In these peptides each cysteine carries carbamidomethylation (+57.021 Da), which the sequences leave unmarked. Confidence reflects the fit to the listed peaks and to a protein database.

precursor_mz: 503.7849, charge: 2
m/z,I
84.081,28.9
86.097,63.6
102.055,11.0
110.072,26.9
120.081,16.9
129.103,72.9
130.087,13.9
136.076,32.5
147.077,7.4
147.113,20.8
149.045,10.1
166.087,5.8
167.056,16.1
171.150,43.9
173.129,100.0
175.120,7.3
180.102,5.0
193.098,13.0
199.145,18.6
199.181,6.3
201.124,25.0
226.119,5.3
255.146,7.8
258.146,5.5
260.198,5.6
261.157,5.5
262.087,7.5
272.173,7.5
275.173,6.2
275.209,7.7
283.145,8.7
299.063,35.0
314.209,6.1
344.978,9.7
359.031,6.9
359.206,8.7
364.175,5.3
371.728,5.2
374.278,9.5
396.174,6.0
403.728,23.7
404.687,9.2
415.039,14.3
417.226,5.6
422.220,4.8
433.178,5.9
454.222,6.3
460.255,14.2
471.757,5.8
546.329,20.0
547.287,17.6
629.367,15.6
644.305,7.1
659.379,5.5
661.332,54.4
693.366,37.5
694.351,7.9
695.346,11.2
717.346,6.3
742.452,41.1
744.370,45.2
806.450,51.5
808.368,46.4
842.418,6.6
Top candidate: SIIM[+15.9949]GDVKK
Confidence: 99%
Other contenders: none in contention
Formula: C43H79N11O14S; Mass error: +2.4 ppm; Bond coverage: 6 of 8; Measured neutral mass: 1005.555 Da; Residues the ladder does not order: S1-I2, G5-D6
Assigned peaks:
* 173.129 = a2+
* 129.103 = y1-H2O+
* 86.097 = immonium L/I
* 806.450 = y7+
* 742.452 = y7-CH4SO+
* 693.366 = y6+
* 84.081 = immonium K-NH3
* 201.124 = b2+
* 403.728 = y7++
* 147.113 = y1+
* 546.329 = y5+
* 629.367 = y6-CH4SO+
* 130.087 = y1-NH3+
* 374.278 = y3+
* 275.209 = y2+
* 314.209 = b3+
* 433.178 = internal IM[+15.9949]GD
* 371.728 = y7-CH4SO++
* 422.220 = b8-NH3++

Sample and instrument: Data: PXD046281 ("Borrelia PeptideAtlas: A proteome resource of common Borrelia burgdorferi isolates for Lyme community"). organism=Borreliella burgdorferi. Experimental condition: run type: fraction series; strain: B31-5A4; extract: total proteome, high pH reversed-phase fractionation; fraction: fraction 14.